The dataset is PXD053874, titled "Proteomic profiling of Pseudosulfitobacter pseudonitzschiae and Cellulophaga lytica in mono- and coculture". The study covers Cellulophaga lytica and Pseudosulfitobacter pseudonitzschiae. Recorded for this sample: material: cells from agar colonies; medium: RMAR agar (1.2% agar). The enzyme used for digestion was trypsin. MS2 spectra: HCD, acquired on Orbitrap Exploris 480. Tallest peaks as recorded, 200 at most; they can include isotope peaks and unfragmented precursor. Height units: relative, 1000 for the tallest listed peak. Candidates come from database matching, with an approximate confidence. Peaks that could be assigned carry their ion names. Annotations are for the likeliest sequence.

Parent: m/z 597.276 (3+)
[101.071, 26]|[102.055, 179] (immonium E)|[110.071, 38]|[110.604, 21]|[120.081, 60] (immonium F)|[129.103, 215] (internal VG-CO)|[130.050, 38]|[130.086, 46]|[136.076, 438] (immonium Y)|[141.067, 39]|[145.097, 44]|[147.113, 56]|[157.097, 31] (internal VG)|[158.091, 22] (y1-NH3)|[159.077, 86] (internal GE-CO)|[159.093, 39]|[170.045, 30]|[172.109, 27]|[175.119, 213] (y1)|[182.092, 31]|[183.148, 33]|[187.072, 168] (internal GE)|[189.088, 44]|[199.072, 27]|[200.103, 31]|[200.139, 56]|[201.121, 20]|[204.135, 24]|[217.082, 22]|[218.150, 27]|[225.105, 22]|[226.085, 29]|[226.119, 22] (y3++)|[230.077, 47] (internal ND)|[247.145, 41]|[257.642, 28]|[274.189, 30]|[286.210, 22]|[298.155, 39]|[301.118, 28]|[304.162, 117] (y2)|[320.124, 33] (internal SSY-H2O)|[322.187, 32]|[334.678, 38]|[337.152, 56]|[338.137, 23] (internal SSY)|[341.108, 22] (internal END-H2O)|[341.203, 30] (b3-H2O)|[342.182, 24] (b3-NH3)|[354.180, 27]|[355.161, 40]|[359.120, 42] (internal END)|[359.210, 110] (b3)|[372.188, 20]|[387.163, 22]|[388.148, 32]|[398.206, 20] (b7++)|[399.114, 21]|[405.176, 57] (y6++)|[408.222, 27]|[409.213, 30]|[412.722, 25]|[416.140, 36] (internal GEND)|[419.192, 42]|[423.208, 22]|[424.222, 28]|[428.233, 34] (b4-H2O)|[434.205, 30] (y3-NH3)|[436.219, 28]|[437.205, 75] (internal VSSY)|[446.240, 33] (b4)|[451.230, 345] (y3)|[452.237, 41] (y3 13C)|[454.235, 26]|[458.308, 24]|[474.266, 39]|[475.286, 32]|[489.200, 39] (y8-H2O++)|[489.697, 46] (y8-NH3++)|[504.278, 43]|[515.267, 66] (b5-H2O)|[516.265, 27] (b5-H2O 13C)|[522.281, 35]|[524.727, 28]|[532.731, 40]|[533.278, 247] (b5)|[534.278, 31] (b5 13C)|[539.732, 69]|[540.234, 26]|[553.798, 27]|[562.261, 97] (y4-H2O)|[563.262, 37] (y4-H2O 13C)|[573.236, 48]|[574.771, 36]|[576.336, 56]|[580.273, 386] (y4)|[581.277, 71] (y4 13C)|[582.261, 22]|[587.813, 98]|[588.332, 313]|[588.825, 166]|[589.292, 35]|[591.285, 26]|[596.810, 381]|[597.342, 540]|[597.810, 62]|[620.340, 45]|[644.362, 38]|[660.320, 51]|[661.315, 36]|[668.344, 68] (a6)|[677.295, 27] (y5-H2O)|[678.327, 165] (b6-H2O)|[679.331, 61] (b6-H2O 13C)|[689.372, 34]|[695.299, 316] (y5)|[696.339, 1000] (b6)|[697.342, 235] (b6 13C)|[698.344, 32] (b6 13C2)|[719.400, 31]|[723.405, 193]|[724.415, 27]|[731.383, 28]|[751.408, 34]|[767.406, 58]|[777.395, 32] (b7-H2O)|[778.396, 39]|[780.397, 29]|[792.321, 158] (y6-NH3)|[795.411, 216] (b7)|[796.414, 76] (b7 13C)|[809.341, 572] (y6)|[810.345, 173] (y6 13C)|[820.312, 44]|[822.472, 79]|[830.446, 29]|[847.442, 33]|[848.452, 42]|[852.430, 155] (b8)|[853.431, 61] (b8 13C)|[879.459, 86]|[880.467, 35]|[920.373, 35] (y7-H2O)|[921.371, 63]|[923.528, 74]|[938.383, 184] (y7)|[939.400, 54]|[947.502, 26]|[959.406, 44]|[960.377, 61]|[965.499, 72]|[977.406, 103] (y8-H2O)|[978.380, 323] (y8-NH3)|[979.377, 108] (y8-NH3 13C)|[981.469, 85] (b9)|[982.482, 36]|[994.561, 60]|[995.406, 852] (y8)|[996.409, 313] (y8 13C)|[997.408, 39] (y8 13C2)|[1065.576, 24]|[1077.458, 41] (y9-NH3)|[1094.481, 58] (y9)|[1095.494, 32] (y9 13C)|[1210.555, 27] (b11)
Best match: KMVSSYVGENDEFER - very high, 99%
Modified residues: none | Backbone bonds with an ion: 12 of 14 | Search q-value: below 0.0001 | Order not fixed by the main ion series: K1-V3
Apparently also in the isolation window: QAATVFTTGVAK [z=2] - y1 147.113, b2 200.103, y2 218.150, b4 372.188, y5 475.286, y6 576.336, y7 723.405, y8 822.472, y10 994.561